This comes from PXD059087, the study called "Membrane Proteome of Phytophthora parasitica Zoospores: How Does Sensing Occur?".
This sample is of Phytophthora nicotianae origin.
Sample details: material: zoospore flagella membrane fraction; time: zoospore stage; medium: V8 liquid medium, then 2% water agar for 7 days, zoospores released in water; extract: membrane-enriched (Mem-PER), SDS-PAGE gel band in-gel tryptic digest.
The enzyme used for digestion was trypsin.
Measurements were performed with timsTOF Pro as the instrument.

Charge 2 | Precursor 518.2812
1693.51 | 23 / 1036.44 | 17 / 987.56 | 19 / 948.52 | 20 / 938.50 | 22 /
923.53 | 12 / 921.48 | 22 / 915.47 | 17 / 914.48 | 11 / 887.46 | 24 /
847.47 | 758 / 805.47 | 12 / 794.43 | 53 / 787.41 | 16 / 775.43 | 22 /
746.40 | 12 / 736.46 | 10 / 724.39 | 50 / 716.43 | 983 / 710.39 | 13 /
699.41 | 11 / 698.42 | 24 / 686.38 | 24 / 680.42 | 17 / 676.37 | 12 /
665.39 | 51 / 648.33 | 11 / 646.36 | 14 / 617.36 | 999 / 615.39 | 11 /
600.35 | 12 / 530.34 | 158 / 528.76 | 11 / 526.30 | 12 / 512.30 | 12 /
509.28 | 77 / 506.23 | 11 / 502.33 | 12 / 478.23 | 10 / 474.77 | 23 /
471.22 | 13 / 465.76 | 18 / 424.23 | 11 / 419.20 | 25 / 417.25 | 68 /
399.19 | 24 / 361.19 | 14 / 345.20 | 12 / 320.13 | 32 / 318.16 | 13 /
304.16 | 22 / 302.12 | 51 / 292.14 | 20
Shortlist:
* STMVSLLER [0.99]
Mods: none; Explained intensity: 84%; Bond coverage: 7 of 8; Precursor neutral mass: 1034.548 Da
Marked peaks: 292.14 a3, 302.12 b3-H2O, 304.16 y2, 320.13 b3, 417.25 y3, 419.20 b4, 424.23 y7(2+), 465.76 y8-H2O(2+), 474.77 y8(2+), 478.23 a5, 506.23 b5, 509.28 p-H2O(2+), 530.34 y4, 617.36 y5, 698.42 y6-H2O, 699.41 y6-NH3, 716.43 y6, 847.47 y7, 948.52 y8